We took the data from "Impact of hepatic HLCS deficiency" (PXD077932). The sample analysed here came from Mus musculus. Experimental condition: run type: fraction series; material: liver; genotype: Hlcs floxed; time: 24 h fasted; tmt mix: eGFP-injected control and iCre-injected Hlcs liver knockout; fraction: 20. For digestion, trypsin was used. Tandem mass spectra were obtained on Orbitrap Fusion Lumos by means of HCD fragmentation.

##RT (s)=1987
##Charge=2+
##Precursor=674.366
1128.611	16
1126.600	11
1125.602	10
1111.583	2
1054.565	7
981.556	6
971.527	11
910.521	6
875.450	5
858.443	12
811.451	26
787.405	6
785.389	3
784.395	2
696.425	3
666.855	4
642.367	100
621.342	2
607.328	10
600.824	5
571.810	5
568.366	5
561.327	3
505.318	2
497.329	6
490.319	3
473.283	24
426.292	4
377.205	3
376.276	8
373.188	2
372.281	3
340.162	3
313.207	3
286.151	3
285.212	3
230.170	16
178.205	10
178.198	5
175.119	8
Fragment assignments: precursor-CH4SO++ (642.367); b6-CH4SO (811.451); y4 (473.283); whole tag (230.170); y8 (858.443); y9 (971.527); y1 (175.119); b3-CH4SO (497.329); b7-CH4SO (910.521); y7 (787.405); b8-CH4SO (981.556); b4-CH4SO (568.366); b6 (875.450); b2-CH4SO (426.292); y2-NH3 (286.151); b5-CH4SO (696.425); b3 (561.327); b1 (377.205)
Putative peptide: [TMT6plex]-M[Oxidation]LAAQDVAQR
Certainty: very strong, 99%
Other possibilities: none found
Mods: a TMT 6/10/11-plex tag on the N-terminus and oxidation on M1 | Monoisotopic mass: 1346.7179 Da | Intensity explained: 67% | Cleavages seen: 5 of 9 | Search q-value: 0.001 | Protein: Small ribosomal subunit protein uS11 (Rps14, P62264) | Observed mass: 1346.717 Da | Specificity: one end was not made by the enzyme | Order not shown by the fragments: A4-D6, V7-Q9